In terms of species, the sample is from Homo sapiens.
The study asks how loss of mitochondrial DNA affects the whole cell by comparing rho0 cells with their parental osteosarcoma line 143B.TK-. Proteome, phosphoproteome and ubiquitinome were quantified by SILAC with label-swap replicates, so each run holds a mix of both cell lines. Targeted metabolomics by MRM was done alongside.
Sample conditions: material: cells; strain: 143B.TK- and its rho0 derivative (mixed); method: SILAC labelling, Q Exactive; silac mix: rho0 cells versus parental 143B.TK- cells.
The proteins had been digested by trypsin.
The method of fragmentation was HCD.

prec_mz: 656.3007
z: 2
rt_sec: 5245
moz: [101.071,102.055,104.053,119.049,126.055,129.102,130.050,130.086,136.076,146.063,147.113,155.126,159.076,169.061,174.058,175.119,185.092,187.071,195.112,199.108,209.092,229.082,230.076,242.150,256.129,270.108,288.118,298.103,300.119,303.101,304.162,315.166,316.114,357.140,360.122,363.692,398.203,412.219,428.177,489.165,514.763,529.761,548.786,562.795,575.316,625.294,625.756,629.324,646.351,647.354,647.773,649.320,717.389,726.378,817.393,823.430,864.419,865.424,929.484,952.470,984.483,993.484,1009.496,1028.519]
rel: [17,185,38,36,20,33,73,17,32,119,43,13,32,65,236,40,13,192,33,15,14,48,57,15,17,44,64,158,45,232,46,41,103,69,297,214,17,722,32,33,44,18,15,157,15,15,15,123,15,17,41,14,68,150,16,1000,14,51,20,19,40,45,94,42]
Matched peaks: 102.055 is Imm-E, 104.053 is Imm-M, 146.063 is a1, 159.076 is internal EG-CO, 169.061 is internal EG-H2O, 174.058 is b1, 175.119 is y1, 187.071 is internal EG, 195.112 is internal PP, 298.103 is internal EGE-H2O, 303.101 is b2, 304.162 is y2, 315.166 is y5^2, 316.114 is internal EGE, 360.122 is b3, 363.692 is y6^2, 412.219 is y7^2, 489.165 is b4, 629.324 is y5, 649.320 is internal PPPVEE, 726.378 is y6, 823.430 is y7, 952.470 is y8, 1009.496 is y9
Candidates, best first:
* (ac)-MEGEPPPVEER	secure
Mods: acetylation on the N-terminus; Chemical formula: C55H86N14O21S; Explained intensity: 75%; Source protein: U11/U12 small nuclear ribonucleoprotein 48 kDa protein (SNRNP48, Q6IEG0); Position in protein: 1-11; Species: Homo sapiens